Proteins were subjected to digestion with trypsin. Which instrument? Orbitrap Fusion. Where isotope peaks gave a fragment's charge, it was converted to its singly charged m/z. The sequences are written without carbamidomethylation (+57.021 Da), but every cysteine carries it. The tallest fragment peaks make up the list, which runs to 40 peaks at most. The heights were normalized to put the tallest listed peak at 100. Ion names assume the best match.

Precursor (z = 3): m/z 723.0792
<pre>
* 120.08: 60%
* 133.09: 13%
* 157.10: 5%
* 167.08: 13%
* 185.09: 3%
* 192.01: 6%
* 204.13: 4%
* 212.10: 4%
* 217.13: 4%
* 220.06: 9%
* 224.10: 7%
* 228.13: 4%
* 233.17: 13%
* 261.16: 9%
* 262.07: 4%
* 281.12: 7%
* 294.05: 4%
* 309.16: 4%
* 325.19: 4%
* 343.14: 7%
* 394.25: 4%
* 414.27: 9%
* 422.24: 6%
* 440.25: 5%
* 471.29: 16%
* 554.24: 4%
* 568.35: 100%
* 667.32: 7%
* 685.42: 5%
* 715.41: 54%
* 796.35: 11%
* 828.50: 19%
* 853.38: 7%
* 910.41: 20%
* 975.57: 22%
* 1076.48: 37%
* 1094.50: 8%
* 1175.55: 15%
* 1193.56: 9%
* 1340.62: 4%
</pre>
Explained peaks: 120.08 is immonium F, 414.27 is y4+, 685.42 is y7+, 228.13 is b2+, 204.13 is y2+
Proposed sequence: VQGQVVLANFANIQGLTPIGK (confidence 0.60)